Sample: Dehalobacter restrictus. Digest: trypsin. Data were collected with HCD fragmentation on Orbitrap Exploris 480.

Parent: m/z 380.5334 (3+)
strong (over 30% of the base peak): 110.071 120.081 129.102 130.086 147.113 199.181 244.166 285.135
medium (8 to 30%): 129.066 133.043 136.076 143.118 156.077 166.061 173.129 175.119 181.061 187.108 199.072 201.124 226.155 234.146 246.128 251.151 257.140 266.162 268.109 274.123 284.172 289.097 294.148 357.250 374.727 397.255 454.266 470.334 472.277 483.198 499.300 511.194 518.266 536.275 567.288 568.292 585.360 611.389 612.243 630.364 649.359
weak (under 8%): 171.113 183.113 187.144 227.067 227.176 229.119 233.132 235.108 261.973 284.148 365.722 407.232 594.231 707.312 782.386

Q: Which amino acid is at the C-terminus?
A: Lysine (K)

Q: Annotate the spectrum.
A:
m/z 110.071: immonium H
m/z 129.102: y1-H2O
m/z 120.081: immonium F
m/z 147.113: y1
m/z 130.086: y1-NH3
m/z 284.172: y2
m/z 266.162: y2-H2O
m/z 612.243: b5-H2O
m/z 374.727: y6^2
m/z 611.389: y5
m/z 397.255: y3
m/z 511.194: b4-H2O
m/z 227.067: b2-H2O
m/z 365.722: y6-H2O^2

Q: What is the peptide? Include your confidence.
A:
- EDFHTLIHK - 99%

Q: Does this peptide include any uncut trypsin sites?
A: None were missed.